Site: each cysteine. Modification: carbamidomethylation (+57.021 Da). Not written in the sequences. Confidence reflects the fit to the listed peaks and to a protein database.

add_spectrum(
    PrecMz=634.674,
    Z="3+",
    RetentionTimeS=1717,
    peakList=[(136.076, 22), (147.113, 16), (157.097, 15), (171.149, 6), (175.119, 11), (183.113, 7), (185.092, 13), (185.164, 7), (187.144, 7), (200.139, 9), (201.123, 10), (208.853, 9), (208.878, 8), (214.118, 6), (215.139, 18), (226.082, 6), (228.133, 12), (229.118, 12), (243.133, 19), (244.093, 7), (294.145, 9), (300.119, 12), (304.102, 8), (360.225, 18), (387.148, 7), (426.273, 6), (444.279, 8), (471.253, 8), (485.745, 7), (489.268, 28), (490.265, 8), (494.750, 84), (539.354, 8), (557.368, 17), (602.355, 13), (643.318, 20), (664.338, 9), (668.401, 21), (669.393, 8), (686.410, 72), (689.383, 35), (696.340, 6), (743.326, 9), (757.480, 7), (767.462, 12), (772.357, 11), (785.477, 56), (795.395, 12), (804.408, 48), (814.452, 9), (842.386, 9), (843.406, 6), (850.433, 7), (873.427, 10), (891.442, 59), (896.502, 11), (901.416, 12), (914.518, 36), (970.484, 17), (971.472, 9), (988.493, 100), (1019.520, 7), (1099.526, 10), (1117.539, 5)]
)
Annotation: y1 = 147.11 | int(PS-CO) = 157.10 | int(SI-H2O) = 183.11 | int(PS) = 185.09 | int(TI-CO) = 187.14 | int(SI) = 201.12 | int(NV) = 214.12 | int(TI) = 215.14 | int(EN-H2O) = 226.08 | int(EV) = 229.12 | int(LE) = 243.13 | int(EN) = 244.09 | int(PSD) = 300.12 | y3 = 360.23 | int(PSDS) = 387.15 | b4-H2O = 426.27 | b4 = 444.28 | y4-H2O = 471.25 | y9-H2O++ = 485.75 | y4 = 489.27 | y9++ = 494.75 | b5-H2O = 539.35 | b5 = 557.37 | y5 = 602.36 | b6-H2O = 668.40 | b6 = 686.41 | y6 = 689.38 | a7 = 757.48 | b7-H2O = 767.46 | b7 = 785.48 | y7 = 804.41 | y8-H2O = 873.43 | y8 = 891.44 | b8-H2O = 896.50 | b8 = 914.52 | y9-H2O = 970.48 | y9-NH3 = 971.47 | y9 = 988.49 | y10-H2O = 1099.53 | y10 = 1117.54
Peptide: KTITLEVEPSDSIENVK
Est. probability: 0.99
Modifications: none
Calculated mass: 1900.9993 Da
Bond coverage: 12 of 16
Precursor neutral mass: 1901.000 Da
Cleavage: one end was not made by the enzyme

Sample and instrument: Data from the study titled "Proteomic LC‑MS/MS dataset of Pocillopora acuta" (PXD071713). The sample was prepared from Pocillopora acuta. The sample: material: whole larvae (pool of 10); time: stage 4 settler. Proteins were proteolysed with trypsin. Acquisition: HCD on Q Exactive HF.